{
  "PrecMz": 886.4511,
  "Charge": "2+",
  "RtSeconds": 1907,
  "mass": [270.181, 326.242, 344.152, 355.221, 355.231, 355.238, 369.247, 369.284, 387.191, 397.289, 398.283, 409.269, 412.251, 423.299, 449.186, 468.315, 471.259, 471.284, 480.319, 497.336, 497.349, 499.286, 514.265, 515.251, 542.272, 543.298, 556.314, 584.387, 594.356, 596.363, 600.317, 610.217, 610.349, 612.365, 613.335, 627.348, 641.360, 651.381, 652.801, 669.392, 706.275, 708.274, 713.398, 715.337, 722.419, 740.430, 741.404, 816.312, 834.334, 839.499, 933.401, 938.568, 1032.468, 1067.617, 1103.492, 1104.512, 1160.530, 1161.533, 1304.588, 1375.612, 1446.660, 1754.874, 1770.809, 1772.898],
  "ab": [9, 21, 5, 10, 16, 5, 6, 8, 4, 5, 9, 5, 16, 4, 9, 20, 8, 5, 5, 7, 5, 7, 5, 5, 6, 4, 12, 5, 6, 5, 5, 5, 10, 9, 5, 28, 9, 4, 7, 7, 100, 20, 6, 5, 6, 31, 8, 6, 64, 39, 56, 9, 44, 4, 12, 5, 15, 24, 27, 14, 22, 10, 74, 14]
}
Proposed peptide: VLIAAGSGAVVQPC(cam)GGC(cam)R
How sure: secure
Competing matches: none close
Modified residues: carbamidomethylation on C14 and carbamidomethylation on C17
Monoisotopic mass: 1770.8869 Da
Explained intensity: 57%
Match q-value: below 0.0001
Fragment ions: 449.19 [y4]; 706.28 [y6]; 834.33 [y7]; 933.40 [y8]; 1032.47 [y9]; 1103.49 [y10]; 1160.53 [y11]; 1304.59 [y13]; 652.80 [y13²⁺]; 1375.61 [y14]; 1446.66 [y15]; 326.24 [b3]; 468.32 [b5]; 612.37 [b7]; 669.39 [b8]; 740.43 [b9]; 839.50 [b10]; 938.57 [b11]; 594.36 [b7-H2O]; 651.38 [b8-H2O]; 722.42 [b9-H2O]; 270.18 [int AVV]; 369.25 [int LIAA]

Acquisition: Source species: Caulobacter vibrioides NA1000. Proteins were subjected to digestion with trypsin. The experiment used timsTOF Pro as its mass spectrometer.